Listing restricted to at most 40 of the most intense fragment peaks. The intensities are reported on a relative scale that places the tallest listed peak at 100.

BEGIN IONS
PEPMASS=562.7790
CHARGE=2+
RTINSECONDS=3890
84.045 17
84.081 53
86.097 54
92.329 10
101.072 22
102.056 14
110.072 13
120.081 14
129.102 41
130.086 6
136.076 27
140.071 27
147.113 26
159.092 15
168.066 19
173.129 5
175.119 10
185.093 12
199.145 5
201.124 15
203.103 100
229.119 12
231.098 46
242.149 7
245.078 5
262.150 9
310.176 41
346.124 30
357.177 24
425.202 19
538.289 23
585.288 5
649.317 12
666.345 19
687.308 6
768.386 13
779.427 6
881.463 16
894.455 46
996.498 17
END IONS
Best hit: TEDIQLDYK (0.99)
Molecular formula: C49H77N11O19; Calculated monoisotopic mass: 1123.5397 Da; Mass error: +3.3 ppm; Cleavages seen: 7 of 8; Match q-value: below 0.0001; Neutral mass: 1123.543 Da
Interpreted peaks: 147.113 y1, 310.176 y2, 425.202 y3, 538.289 y4, 666.345 y5, 779.427 y6, 894.455 y7, 231.098 b2, 346.124 b3, 129.102 y1-H2O, 130.086 y1-NH3, 649.317 y5-NH3, 203.103 a2, 201.124 DI-CO internal, 229.119 DI internal, 242.149 IQ internal, 245.078 ED internal, 357.177 DIQ internal, 84.045 E-H2O immonium, 84.081 K-NH3 immonium, 86.097 L/I immonium, 101.072 Q immonium, 102.056 E immonium, 136.076 Y immonium

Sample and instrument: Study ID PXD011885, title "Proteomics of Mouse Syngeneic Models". Sample: Mus musculus. Recorded for this sample: strain: LLCsr; tumor type: lung cancer; extract: membrane-enriched fraction. The digestion used trypsin. MS2 spectra: HCD, acquired on Q Exactive.